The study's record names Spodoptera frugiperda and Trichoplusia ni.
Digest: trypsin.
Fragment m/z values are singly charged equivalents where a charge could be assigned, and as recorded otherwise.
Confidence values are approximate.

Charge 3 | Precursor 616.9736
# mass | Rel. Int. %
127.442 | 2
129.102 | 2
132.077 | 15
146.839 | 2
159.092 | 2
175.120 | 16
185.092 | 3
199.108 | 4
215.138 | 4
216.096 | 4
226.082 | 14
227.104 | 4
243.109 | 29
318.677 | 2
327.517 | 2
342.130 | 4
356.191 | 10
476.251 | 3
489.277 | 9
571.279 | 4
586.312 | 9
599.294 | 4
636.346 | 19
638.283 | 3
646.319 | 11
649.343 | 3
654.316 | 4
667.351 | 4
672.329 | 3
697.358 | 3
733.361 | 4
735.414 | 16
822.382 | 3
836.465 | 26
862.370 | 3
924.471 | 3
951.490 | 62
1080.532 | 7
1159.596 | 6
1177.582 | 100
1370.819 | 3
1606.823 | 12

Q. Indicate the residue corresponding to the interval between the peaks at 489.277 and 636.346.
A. Taking the difference yields 147.069, in agreement with phenylalanine (F), residue mass 147.068.

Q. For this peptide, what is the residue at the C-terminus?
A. Arginine, written R.

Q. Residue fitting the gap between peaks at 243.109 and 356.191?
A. The step is 113.082; leucine or isoleucine (L/I) has residue mass 113.084 and matches it.

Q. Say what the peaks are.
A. y1 (175.120), y4 (489.277), y5 (636.346), y5(2+) (318.677), y6 (735.414), y7 (836.465), y8 (951.490), y8(2+) (476.251), y9 (1080.532), y10 (1177.582), y11(2+) (646.319), y14 (1606.823), b2 (243.109), b3 (356.191), b6 (672.329), b2-NH3 (226.082), b6-H2O (654.316), internal PE-CO (199.108), internal LT (215.138), internal TN (216.096), internal PE (227.104), internal PEN[+0.9840] (342.130)

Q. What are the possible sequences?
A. NQLTTNPEN[+0.9840]TVFDAKR (prob. 99%)